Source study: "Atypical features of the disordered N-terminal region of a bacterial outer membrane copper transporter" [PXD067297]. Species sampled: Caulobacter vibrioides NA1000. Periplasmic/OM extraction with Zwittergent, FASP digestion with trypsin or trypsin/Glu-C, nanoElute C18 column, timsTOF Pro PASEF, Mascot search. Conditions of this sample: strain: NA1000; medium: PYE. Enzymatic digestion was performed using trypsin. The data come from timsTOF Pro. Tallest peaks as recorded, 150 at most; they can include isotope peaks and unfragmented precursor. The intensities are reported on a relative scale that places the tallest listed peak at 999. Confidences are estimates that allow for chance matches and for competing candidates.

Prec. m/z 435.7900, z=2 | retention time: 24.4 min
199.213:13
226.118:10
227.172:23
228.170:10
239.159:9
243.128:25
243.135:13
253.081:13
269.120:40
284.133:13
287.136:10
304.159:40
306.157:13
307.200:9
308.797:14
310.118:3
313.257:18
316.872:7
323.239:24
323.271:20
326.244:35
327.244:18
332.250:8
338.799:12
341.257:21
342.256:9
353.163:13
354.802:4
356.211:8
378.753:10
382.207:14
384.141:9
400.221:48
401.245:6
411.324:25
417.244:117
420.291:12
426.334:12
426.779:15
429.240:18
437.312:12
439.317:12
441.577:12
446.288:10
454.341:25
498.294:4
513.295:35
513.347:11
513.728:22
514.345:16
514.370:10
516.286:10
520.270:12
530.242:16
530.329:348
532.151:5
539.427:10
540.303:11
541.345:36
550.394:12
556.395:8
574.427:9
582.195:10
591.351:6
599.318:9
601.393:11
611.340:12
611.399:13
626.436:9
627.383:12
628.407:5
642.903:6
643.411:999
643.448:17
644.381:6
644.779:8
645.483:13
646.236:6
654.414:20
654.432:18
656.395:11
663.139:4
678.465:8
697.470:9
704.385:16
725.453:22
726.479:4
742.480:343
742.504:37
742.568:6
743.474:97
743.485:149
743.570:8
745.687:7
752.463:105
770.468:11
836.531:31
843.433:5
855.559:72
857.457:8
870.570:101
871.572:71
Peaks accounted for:
304.159,y2+ +ER
417.244,y3+ +L
530.329,y4+ +L
643.411,y5+ +I
742.480,y6+ +V
228.170,b2+ +KV
341.257,b3+ +I
454.341,b4+ +L
287.136,y2-NH3+
400.221,y3-NH3+
513.295,y4-NH3+
725.453,y6-NH3+
323.239,b3-H2O+
550.394,b5-NH3+
313.257,a3+
426.779,precursor-H2O++
870.570,precursor+
243.135,internal LE
326.244,internal VIL
871.572,precursor+ isotope
Possible peptides: {"KVILLER": "99%"}
Formula: C40H75N11O10
Precursor error: -5.0 ppm
Explained intensity: 63%
Bond coverage: 5 of 6
Precursor neutral mass: 869.565 Da
Order taken from the database: E6-R7